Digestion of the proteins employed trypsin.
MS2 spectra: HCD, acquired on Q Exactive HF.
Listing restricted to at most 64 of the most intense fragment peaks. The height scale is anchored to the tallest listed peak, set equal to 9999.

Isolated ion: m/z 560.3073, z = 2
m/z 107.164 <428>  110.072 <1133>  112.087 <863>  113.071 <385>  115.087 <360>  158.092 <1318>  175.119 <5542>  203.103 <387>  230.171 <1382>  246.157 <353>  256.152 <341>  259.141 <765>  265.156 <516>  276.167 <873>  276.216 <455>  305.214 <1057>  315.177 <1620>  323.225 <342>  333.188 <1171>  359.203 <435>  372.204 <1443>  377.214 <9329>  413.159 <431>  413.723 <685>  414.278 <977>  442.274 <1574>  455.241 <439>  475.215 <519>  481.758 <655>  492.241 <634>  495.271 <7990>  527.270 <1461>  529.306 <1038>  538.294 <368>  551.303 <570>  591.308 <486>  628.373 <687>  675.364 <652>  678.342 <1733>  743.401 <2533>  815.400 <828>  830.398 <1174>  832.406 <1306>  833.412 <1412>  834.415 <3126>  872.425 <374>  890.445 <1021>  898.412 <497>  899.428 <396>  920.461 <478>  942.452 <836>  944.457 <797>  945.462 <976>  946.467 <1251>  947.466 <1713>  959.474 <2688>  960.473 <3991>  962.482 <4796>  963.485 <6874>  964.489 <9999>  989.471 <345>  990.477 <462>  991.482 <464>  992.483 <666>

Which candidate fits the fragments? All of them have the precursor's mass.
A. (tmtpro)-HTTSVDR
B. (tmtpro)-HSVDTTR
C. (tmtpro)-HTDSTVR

Best fit: B
The number of matched b and y ions is 3 for A, 11 for B and 3 for C.

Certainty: very high, 99%
Peak annotations:
175.119	y1
276.167	y2
377.214	y3
492.241	y4
591.308	y5
678.342	y6
442.274	b1
529.306	b2
628.373	b3
743.401	b4
372.204	b4^2+
158.092	y1-NH3
259.141	y2-NH3
359.203	y3-H2O
475.215	y4-NH3
413.723	b5-H2O^2+
414.278	a1
551.303	parent-H2O^2+
110.072	immonium H
112.087	immonium R-NH3
305.214	whole tag